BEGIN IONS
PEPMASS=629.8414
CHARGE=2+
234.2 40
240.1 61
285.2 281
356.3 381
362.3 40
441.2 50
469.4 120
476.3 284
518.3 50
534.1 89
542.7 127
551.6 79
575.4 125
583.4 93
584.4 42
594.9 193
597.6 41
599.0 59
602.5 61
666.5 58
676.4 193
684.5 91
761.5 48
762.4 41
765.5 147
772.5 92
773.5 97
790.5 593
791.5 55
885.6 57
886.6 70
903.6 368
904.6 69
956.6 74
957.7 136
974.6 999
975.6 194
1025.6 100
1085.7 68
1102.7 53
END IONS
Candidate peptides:
  (+57.02)-VQALNTVNQSK, 90%
PTMs: carbamidomethylation on the N-terminus
Chemical formula: C52H91N17O19
Theoretical neutral mass: 1257.6677 Da
Precursor mass error: +0.4 ppm
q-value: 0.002
Protein: SH3 and PX domain-containing protein 2A (SH3PXD2A, Q5TCZ1)
Residues: 933-943
Taxon: Homo sapiens
Residues whose order the peaks leave open: S10-K11
Peaks accounted for:
234.2: y2
285.2: b2
356.3: b3
362.3: y3
441.2: a4
469.4: b4
476.3: y4
575.4: y5
583.4: b5
584.4: b5 M+1
666.5: b6-18
676.4: y6
684.5: b6
765.5: b7-18
772.5: y7-18
773.5: y7-17
790.5: y7
791.5: y7 M+1
885.6: y8-18
886.6: y8-17
903.6: y8
904.6: y8 M+1
956.6: y9-18
974.6: y9
975.6: y9 M+1
1025.6: b9
1085.7: y10-17
1102.7: y10

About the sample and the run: Source organism: Homo sapiens. Recorded for this sample: strain: MDA-MB-231; material: cells; extract: avidin pulldown of biotinylated proteins. The protease used was trypsin. Source instrument: LTQ Orbitrap Velos. Fragment masses are of low resolution, good to about 0.5 m/z.